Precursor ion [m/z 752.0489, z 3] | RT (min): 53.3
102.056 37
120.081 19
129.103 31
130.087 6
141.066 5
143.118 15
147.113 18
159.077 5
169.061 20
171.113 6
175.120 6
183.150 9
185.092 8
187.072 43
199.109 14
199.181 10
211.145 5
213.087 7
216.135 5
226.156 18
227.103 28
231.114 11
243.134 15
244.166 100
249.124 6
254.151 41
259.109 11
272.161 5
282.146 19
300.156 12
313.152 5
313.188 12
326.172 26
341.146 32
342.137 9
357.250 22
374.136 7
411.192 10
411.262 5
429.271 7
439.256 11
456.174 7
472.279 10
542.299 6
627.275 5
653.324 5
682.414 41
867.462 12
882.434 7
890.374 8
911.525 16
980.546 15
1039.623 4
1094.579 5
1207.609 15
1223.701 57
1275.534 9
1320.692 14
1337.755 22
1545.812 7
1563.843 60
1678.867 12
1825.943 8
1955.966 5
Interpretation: EGIEFDPENPSKTQPIDLPK
Assignment confidence: very strong
PTMs: none | Formula: C100H156N24O35 | Share of listed intensity explained: 78% | Bonds covered: 14 of 19 | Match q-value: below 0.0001 | From protein: Phospho-sugar mutase (pgcA, A0A0B7H150) | Precursor neutral mass: 2253.125 Da
Peak annotations: a1 = 102.056 | immonium F = 120.081 | y1-H2O = 129.103 | y1-NH3 = 130.087 | GI-CO internal = 143.118 | y1 = 147.113 | a2 = 159.077 | b2-H2O = 169.061 | GI internal = 171.113 | PI-CO internal = 183.150 | PS internal = 185.092 | b2 = 187.072 | PE-CO internal = 199.109 | PI internal = 211.145 | DP internal = 213.087 | SK internal = 216.135 | y2-H2O = 226.156 | PE internal = 227.103 | IE internal = 243.134 | y2 = 244.166 | a3 = 272.161 | b3-H2O = 282.146 | b3 = 300.156 | PSK internal = 313.188 | PID internal = 326.172 | PEN internal = 341.146 | y3 = 357.250 | b4-H2O = 411.192 | PIDL internal = 439.256 | DPEN internal = 456.174 | y4 = 472.279 | PENPSK internal = 653.324 | y6 = 682.414 | y8 = 911.525 | y9 = 1039.623 | y11 = 1223.701 | y12 = 1337.755 | y14 = 1563.843 | y15 = 1678.867 | y16 = 1825.943

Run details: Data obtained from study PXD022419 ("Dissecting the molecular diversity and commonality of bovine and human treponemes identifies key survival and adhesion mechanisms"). Conditions of this sample: material: cell pellet. Protein cleavage by trypsin. Instrument of acquisition: Q Exactive.